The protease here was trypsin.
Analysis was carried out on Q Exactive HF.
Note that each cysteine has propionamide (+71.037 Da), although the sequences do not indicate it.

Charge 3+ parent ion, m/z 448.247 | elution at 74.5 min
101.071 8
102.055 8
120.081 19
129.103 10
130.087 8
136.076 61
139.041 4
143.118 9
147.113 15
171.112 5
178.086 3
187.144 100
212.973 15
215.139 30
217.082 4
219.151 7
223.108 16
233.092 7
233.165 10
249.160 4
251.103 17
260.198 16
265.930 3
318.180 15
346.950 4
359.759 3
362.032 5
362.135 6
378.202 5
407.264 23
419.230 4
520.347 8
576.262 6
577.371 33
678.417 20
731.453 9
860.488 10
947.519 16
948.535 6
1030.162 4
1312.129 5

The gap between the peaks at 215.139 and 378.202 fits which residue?
The gap is 163.063, which matches tyrosine (Y), residue mass 163.063.

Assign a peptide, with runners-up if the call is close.
TLYSEATGLFIK, probability 0.99

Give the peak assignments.
y1 +K = 147.113; y2 +I = 260.198; y3 +F = 407.264; y4 +L = 520.347; y5 +G = 577.371; y6 +T = 678.417; b2 +TL = 215.139; b3 +Y = 378.202; y1-H2O = 129.103; y1-NH3 = 130.087; y7-H2O = 731.453; y8-H2O = 860.488; y9-H2O = 947.519; b5-H2O = 576.262; a2 = 187.144; internal GL-CO = 143.118; internal GL = 171.112; internal SE = 217.082; internal YS-CO = 223.108; internal YS-H2O = 233.092; internal YS = 251.103; internal GLF = 318.180; internal TGLF = 419.230; imm. E = 102.055; imm. F = 120.081; imm. Y = 136.076